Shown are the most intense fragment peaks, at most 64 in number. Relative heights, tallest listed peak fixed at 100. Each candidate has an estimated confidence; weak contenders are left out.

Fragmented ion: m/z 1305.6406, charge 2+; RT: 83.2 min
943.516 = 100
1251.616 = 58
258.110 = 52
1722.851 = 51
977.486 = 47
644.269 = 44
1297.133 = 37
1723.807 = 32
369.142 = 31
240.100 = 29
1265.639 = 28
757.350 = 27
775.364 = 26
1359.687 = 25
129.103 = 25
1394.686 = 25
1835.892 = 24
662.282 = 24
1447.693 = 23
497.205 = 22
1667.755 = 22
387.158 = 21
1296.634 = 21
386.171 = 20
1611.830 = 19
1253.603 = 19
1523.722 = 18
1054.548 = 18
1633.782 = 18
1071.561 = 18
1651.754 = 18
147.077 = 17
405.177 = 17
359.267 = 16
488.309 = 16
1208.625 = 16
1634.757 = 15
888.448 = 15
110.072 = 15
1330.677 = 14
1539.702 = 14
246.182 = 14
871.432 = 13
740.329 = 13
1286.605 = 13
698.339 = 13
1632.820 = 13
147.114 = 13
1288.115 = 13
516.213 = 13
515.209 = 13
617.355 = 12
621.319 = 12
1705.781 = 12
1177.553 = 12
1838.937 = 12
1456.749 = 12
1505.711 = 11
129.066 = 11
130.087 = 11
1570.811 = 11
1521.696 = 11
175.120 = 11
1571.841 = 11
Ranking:
- EQEQFLLAQEEGHQPTQEELVK: 0.99
PTMs: none | Theoretical neutral mass: 2609.2609 Da | Mass error: +2.2 ppm | Share of listed intensity explained: 69% | Protein: J domain-containing protein (CAALFM_C405810WA, Q5A441) | Residues: 323-344 | Species: Candida albicans | Observed mass: 2609.267 Da | Stretches of unproven order: E1-Q2, A8-Q9, P15-Q17
Fragment matches: y(1) 147.114, y(2) 246.182, y(3) 359.267, y(4) 488.309, y(5) 617.355, y(8) 943.516, y(9) 1071.561, y(10) 1208.625, y(11) 1265.639, y(12) 1394.686, y(13) 1523.722, y(15) 1722.851, y(16) 1835.892, b(2) 258.110, b(3) 387.158, b(4) 515.209, b(5) 662.282, b(6) 775.364, b(7) 888.448, b(13) 1539.702, b(14) 1667.755, y(1)-H2O 129.103, y(1)-NH3 130.087, y(9)-NH3 1054.548, y(13)-H2O 1505.711, y(14)-H2O 1633.782, y(14)-NH3 1634.757, y(15)-NH3 1705.781, b(2)-H2O 240.100, b(3)-H2O 369.142, b(4)-H2O 497.205, b(5)-H2O 644.269, b(6)-H2O 757.350, b(7)-NH3 871.432, b(13)-H2O 1521.696, parent-H2O(2+) 1296.634, parent-NH3(2+) 1297.133, internal-QEQ 386.171, internal-EQF 405.177, internal-PTQEEL 698.339, H immonium 110.072

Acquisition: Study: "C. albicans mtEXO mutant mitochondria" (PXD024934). Origin (species): Candida albicans. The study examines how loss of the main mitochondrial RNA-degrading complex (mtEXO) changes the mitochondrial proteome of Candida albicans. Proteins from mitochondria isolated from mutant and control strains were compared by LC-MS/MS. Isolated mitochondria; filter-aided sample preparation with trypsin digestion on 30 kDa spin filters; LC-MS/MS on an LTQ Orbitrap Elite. The sample: material: isolated mitochondria; extract: FASP trypsin digest. The sample was digested using trypsin. The fragmentation method was HCD, and the measurements were made on LTQ Orbitrap Elite.